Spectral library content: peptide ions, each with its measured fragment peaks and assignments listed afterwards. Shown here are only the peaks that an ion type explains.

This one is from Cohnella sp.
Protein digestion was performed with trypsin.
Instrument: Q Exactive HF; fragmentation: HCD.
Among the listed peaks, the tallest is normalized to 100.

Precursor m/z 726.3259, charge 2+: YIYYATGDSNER
136.076	88	imm Y
175.119	11	y1
249.160	100	a2
277.155	71	b2
299.140	18	internal-YY-CO
327.134	18	internal-YY
398.173	14	internal-YYA
440.217	23	b3
505.240	24	y4
620.258	8	y5
677.284	28	y6
778.333	58	y7
849.368	67	y8
1012.432	52	y9
1175.495	68	y10
Match confidence: 99%

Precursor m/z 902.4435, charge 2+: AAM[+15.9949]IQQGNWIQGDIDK
129.103	8	y1-H2O
130.087	6	y1-NH3
143.082	8	b2
147.113	14	y1
226.120	10	b3-CH4SO
233.133	13	internal-M[+15.9949]I-CO
242.150	5	internal-IQ
244.129	5	y2-H2O
261.127	7	internal-M[+15.9949]I
262.140	22	y2
290.117	100	b3
389.186	11	internal-M[+15.9949]IQ
403.202	22	b4
467.262	5	b5-CH4SO
490.253	6	y4
531.259	17	b5
547.273	58	y5
595.325	5	b6-CH4SO
657.321	8	y6-H2O
658.307	18	y6-NH3
675.332	48	y6
788.414	25	y7
830.387	4	b8
870.439	8	prec-CH4SO 2+
870.943	11	prec-CH4SO 2+ M+1
893.933	8	prec-NH3 2+
974.495	14	y8
999.447	6	b9-NH3
1016.470	10	b9
1088.536	11	y9
1129.540	4	b10
1145.561	63	y10
1256.595	22	y11-NH3
1273.620	23	y11
1383.665	7	y12-H2O
1384.660	26	y12-NH3
1401.679	21	y12
1514.765	15	y13
Match confidence: 99%

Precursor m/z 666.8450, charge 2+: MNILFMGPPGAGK
104.053	17	imm M
120.081	14	imm F
129.103	14	y1-H2O
130.087	7	y1-NH3
147.113	9	y1
187.108	7	y2-NH3
200.140	6	internal-NI-CO
204.134	7	y2
228.134	5	internal-NI
229.065	6	b2-NH3
246.091	100	b2
341.220	6	internal-NIL
359.175	52	b3
429.246	10	y5
472.259	6	b4
526.300	43	y6
583.320	49	y7
714.359	39	y8
861.428	57	y9
974.514	34	y10
1087.589	9	y11
Match confidence: 99%

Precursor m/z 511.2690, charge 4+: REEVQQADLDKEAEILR
101.071	66	imm Q
102.056	13	imm E
175.119	21	y1
288.204	10	y2
321.664	19	b5 2+
401.287	16	y3
415.194	96	b3
429.757	16	y7 2+
486.268	15	a4
487.268	27	y8 2+
514.263	100	b4
530.328	16	y4
543.812	27	y9 2+
601.322	70	y10 2+
636.844	74	y11 2+
642.320	62	b5
691.866	17	y12-H2O 2+
692.360	49	y12-NH3 2+
700.876	19	y12 2+
730.410	37	y6
756.390	12	y13-NH3 2+
770.376	15	b6
858.507	15	y7
973.530	19	y8
Match confidence: 99%

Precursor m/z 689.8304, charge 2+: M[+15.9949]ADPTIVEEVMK
102.056	40	imm E
129.103	34	y1-H2O
130.087	17	y1-NH3
147.113	31	y1
155.082	26	b2-CH4SO
191.085	48	a2
219.080	97	b2
270.109	27	b3-CH4SO
334.107	64	b3
523.281	25	y9 2+
635.306	17	y5
657.838	17	prec-CH4SO 2+
734.378	34	y6
847.453	16	y7
1045.562	100	y9
1160.589	24	y10
Match confidence: 90%

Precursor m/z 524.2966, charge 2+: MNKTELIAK
102.056	12	imm E
104.053	53	imm M
129.102	100	y1-H2O
130.086	32	y1-NH3
147.113	61	y1
201.124	26	y2-NH3
218.150	43	y2
246.092	19	b2
458.779	24	y8 2+
515.787	15	prec-NH3 2+
674.403	44	y6
717.367	20	b6
802.503	28	y7
830.449	16	b7
916.551	11	y8
Match confidence: 99%